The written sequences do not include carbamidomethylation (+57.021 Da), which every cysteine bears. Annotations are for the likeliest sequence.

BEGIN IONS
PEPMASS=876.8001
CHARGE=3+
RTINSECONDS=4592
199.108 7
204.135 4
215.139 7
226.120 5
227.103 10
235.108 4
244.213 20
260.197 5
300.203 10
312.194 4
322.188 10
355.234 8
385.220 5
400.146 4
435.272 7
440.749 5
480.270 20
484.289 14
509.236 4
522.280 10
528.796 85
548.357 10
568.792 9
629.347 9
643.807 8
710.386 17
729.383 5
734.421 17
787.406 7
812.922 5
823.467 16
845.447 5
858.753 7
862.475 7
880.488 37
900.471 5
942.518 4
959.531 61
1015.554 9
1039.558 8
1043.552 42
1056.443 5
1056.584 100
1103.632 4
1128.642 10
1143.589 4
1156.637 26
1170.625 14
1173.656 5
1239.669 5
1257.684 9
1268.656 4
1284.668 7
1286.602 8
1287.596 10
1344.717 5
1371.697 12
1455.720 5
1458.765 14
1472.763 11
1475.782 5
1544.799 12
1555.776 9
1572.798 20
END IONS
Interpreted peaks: 322.188 y2; 435.272 y3; 548.357 y4; 734.421 y6; 862.475 y7; 959.531 y8; 480.270 y8(2+); 1056.584 y9; 528.796 y9(2+); 1170.625 y10; 1284.668 y11; 1371.697 y12; 1472.763 y13; 385.220 b3; 484.289 b4; 710.386 b6; 823.467 b7; 880.488 b8; 440.749 b8(2+); 1043.552 b9; 522.280 b9(2+); 1156.637 b10; 1257.684 b11; 629.347 b11(2+); 1344.717 b12; 1458.765 b13; 1572.798 b14; 845.447 y7-NH3; 1039.558 y9-NH3; 1455.720 y13-NH3; 1239.669 b11-H2O; 1555.776 b14-NH3; 1015.554 a9; 1128.642 a10; 1544.799 a14; 199.108 internal PE-CO; 215.139 internal LT; 226.120 internal PQ; 227.103 internal PE; 509.236 internal PPQGE
Top hit: LRDVPELGYLTSNNPPQGELLFR [99%]
Calculated monoisotopic mass: 2627.3708 Da; Precursor error: +2.9 ppm; Matched intensity: 81%; Bond coverage: 17 of 22; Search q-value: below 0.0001; Protein match: Long-chain-fatty-acid--CoA ligase, putative (EHI_127830, C4M520); Species: Entamoeba histolytica

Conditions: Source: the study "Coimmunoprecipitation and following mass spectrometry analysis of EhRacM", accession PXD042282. The biological source of the sample is Entamoeba histolytica HM-1:IMSS. Conditions of this sample: strain: HM-1:IMSS; material: trophozoites; genotype: HA-EhRacM overexpression; treatment: DSP crosslinking; medium: BIS medium; extract: anti-HA co-immunoprecipitation eluate. Digestion of the proteins employed trypsin. The instrument was Orbitrap Fusion Lumos.